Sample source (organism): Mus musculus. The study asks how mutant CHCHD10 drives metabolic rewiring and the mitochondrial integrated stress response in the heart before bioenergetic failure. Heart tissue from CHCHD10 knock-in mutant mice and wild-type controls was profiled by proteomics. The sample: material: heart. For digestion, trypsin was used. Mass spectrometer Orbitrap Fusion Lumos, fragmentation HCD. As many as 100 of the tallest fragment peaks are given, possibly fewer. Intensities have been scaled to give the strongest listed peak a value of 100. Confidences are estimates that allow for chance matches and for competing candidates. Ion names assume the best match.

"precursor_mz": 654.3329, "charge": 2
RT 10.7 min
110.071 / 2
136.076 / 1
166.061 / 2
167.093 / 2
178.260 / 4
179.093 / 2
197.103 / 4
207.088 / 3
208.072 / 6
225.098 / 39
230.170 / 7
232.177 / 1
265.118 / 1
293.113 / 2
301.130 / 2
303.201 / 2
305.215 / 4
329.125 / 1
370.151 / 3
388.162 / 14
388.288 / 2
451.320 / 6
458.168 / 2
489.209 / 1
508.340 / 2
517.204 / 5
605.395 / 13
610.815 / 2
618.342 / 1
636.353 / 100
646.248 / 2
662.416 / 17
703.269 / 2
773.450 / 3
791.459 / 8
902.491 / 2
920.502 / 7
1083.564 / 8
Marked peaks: y1 at 451.32; y2 at 508.34; y3 at 605.40; y4 at 662.42; y5 at 791.46; y6 at 920.50; y7 at 1083.56; y8(2+) at 610.82; b2 at 225.10; b3 at 388.16; b4 at 517.20; b5 at 646.25; b6 at 703.27; y5-H2O at 773.45; y6-H2O at 902.49; b2-H2O at 207.09; b3-H2O at 370.15; a2 at 197.10; a4 at 489.21; YE-CO internal at 265.12; YE internal at 293.11; HY internal at 301.13; imm. H at 110.07; imm. Y at 136.08; intact tag at 305.22
Candidate: SHYEEGPGK[TMTpro] (confidence 99%)
Mods: a TMTpro tag on K9
Precursor error: +2.6 ppm
Matched intensity: 54%
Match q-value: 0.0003
Taxon: Mus musculus
Observed mass: 1306.651 Da
Stretches of unproven order: none